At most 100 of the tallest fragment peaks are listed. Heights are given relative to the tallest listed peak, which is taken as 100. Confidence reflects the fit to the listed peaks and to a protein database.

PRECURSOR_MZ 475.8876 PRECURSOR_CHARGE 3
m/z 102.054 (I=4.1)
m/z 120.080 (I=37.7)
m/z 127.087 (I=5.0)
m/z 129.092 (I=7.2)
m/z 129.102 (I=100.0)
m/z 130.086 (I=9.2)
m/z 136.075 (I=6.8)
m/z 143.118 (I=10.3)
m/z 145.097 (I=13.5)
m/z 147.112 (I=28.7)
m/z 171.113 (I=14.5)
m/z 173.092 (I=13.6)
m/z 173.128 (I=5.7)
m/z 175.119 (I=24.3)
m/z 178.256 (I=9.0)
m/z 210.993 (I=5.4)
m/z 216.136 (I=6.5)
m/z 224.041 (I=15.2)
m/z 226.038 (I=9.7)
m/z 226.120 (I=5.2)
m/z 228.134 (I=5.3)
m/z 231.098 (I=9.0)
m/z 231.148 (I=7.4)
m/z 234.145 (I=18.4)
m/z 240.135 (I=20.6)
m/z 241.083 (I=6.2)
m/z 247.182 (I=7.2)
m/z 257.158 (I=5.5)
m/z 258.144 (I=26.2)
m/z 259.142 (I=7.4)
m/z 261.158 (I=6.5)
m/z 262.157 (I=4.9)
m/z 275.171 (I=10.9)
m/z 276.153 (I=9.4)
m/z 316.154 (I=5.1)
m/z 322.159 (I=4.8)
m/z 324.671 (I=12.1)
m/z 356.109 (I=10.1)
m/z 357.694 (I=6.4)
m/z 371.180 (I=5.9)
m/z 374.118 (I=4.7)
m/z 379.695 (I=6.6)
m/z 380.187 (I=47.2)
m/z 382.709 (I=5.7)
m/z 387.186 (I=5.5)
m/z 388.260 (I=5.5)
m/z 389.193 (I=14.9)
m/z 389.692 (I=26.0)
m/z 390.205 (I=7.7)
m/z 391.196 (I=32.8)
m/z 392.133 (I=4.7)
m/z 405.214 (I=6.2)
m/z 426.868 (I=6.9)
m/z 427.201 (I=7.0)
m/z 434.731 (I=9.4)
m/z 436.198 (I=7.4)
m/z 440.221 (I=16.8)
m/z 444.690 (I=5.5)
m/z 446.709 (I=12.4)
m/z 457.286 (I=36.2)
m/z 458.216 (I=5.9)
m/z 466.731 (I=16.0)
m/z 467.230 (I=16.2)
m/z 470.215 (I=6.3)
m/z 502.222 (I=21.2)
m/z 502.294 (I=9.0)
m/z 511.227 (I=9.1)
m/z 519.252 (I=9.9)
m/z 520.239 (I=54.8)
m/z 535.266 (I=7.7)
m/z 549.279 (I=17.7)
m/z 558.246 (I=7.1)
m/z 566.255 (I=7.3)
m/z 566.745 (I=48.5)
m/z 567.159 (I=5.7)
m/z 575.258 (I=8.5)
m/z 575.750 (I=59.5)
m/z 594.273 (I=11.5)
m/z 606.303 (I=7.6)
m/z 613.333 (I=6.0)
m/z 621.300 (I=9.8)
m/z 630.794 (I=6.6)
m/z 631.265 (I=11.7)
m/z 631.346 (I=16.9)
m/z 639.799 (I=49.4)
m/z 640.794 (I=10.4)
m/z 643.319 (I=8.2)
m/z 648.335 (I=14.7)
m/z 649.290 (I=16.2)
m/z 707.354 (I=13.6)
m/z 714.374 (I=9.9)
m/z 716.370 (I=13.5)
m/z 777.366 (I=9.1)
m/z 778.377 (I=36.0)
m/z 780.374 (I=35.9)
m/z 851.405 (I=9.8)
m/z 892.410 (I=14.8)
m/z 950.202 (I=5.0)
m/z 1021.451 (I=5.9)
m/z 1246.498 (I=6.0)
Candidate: FKEEDEKESQ(+0.98)R - 98%
Theoretical neutral mass: 1424.6420 Da
Precursor error: -0.7 ppm
Intensity explained: 34%
Bonds covered: 9 of 10
Observed mass: 1424.641 Da
Order not shown by the fragments: S9-Q10
Annotation:
175.119 y(1)
391.196 y(3)
520.239 y(4)
648.335 y(5)
324.671 y(5)^2
389.193 y(6)^2
892.410 y(7)
446.709 y(7)^2
1021.451 y(8)
511.227 y(8)^2
575.750 y(9)^2
639.799 y(10)^2
426.868 y(10)^3
405.214 b(3)
649.290 b(5)
380.187 y(6)-H2O^2
566.745 y(9)-H2O^2
630.794 y(10)-H2O^2
470.215 precursor-NH3^3
102.054 immonium E
120.080 immonium F
427.201 y(10)^3 M+1

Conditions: Sample conditions: organism: Saccharomyces cerevisiae. Digestion was done with trypsin. Fragmentation = HCD.